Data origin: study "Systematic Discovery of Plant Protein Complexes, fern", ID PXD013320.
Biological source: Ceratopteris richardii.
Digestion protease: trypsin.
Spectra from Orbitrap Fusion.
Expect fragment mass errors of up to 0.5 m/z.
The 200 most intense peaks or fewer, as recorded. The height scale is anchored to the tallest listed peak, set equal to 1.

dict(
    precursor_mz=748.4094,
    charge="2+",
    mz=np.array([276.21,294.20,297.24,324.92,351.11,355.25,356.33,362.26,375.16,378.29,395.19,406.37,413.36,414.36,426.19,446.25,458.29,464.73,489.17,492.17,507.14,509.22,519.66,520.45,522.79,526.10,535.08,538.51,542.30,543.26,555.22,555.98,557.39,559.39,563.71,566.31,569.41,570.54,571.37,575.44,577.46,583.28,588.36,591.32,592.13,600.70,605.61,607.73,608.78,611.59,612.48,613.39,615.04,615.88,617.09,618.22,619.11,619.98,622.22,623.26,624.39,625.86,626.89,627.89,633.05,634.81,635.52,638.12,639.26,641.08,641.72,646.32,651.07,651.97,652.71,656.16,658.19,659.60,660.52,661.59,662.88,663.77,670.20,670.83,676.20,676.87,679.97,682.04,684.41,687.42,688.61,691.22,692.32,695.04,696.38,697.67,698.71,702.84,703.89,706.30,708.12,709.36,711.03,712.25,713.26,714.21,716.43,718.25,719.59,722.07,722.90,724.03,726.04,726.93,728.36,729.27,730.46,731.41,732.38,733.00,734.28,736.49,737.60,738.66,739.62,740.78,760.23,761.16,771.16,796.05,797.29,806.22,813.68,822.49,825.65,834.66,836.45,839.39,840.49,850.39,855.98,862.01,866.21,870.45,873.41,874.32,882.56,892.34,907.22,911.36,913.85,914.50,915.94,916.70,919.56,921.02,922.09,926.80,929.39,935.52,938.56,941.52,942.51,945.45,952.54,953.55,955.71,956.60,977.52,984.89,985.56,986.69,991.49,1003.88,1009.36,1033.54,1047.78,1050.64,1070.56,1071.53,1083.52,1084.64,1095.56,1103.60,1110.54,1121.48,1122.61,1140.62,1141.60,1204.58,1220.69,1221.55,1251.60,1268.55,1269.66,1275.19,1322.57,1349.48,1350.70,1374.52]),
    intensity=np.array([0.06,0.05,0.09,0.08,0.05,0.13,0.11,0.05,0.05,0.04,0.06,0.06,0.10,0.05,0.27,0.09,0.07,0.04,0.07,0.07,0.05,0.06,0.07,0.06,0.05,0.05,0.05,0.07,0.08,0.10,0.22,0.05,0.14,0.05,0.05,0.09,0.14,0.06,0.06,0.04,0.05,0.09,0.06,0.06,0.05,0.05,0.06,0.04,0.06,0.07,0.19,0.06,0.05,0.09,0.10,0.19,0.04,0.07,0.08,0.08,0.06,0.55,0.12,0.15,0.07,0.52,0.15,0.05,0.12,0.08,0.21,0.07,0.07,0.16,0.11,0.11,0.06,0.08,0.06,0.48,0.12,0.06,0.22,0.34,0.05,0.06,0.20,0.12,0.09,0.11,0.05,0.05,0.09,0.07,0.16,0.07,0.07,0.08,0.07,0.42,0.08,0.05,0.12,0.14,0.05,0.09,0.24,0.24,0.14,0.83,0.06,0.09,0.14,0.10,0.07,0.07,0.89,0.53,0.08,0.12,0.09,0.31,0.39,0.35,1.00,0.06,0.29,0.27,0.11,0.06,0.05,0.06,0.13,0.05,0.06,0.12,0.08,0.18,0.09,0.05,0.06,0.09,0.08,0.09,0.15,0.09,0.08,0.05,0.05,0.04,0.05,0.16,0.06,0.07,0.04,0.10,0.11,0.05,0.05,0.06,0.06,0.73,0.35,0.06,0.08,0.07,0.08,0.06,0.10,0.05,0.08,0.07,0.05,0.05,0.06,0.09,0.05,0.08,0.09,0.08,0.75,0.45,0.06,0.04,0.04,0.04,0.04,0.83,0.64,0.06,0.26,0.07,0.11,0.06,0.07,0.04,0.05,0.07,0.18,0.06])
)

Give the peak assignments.
276.21 [y2], 375.16 [y3], 446.25 [y4], 646.32 [y6], 760.23 [y7], 873.41 [y8], 1083.52 [y10], 542.30 [y10^2], 1140.62 [y11], 634.81 [y12^2], 670.83 [y13^2], 413.36 [b5], 623.26 [b7], 736.49 [b8], 850.39 [b9], 1050.64 [b11], 1220.69 [b13], 395.19 [b5-H2O], 492.17 [b6-H2O], 1033.54 [b11-NH3], 1103.60 [b12-H2O], 739.62 [precursor-H2O^2], 874.32 [y8 iso1], 1084.64 [y10 iso1], 1141.60 [y11 iso1], 1221.55 [b13 iso1]

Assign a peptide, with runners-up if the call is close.
GVAQGPLINEAAVEK - very high

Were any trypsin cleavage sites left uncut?
None were missed.

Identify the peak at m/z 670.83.
The peak at m/z 670.83 is assigned to y13^2, which represents the last 13 residues (AQGPLINEAAVEK), charge 2+.

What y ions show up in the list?
y2, y3, y4, y6, y7, y8, y10, y11, y12 and y13.